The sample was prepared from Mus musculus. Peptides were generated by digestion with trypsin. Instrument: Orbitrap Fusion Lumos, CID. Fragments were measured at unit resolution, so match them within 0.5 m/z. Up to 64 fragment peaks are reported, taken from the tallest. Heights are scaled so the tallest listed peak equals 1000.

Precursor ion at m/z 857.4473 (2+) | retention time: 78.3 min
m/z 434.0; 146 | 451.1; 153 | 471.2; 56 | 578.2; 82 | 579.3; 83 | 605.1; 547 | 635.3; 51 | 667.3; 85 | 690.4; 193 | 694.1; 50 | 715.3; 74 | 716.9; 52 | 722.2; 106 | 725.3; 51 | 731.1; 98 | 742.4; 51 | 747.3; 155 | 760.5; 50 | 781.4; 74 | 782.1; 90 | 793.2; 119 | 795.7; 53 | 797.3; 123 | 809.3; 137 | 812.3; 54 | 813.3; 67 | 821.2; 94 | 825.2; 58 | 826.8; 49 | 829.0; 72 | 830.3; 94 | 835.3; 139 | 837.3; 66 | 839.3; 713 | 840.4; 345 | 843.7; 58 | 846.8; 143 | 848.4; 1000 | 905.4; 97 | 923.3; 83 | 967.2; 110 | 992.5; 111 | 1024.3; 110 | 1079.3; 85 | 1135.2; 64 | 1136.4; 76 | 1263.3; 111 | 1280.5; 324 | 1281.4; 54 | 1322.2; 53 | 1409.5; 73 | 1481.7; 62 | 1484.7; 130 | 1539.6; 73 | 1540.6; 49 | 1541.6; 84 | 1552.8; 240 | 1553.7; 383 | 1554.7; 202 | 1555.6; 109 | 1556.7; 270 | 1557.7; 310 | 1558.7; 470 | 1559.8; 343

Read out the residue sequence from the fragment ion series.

The precursor at m/z 857.4473 with charge 2+ has a neutral mass of 1712.880 Da.

From a start of water plus a proton (19.018), the y ions read from the C-terminal end:
y1 451.1: +432.1 = K(+304.21)
y2 579.3: +128.2 = Q
y? 690.4: +111.1 = an open gap
y? 747.3: +56.9 = G
y? 905.4: +158.1 = a gap that may be A + S, or G + T (this step gives no order)
y? 992.5: +87.1 = S
y? 1079.3: +86.8 = S
y? 1136.4: +57.1 = G
y? 1280.5: +144.1 = a gap that may be G + S (this step gives no order)
Subtracting the last y ion from MH+: 433.4 = E with the terminal +304.21

b series, N-terminal residue first, counted from a proton (1.007):
b1 434.0: +433.0 = E with the terminal +304.21
b3 578.2: +144.2 = a gap that may be G + S (this step gives no order)
b4 635.3: +57.1 = G
b5 722.2: +86.9 = S
b6 809.3: +87.1 = S
b8 967.2: +157.9 = a gap that may be A + S, or G + T (this step gives no order)
b9 1024.3: +57.1 = G
b? 1135.2: +110.9 = an open gap
b? 1263.3: +128.1 = Q
Last b -> MH+ - H2O (whole peptide): 432.6 = K(+304.21)

So far the sequence reads (+304.21)-E<144.2>GSS<157.9>G<110.9>QK(+304.21), with masses in place of the unread parts.

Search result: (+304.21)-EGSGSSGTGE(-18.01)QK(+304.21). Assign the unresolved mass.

Gap 144.2 -> GS (144.053)
Gap 157.9 -> GT (158.069)
Gap 110.9 -> E(-18.01) (111.032)
Total: 1712.883 Da calculated, 1712.880 Da from the precursor.

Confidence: very likely, 90%
Fragment annotation: 451.1 is y1+, 579.3 is y2+, 690.4 is y3+, 747.3 is y4+, 905.4 is y6+, 992.5 is y7+, 1079.3 is y8+, 1136.4 is y9+, 1280.5 is y11+, 434.0 is b1+, 578.2 is b3+, 635.3 is b4+, 722.2 is b5+, 809.3 is b6+, 967.2 is b8+, 1024.3 is b9+, 1135.2 is b10+, 1263.3 is b11+, 830.3 is y5-H2O+, 694.1 is a5+, 1281.4 is y11+ iso1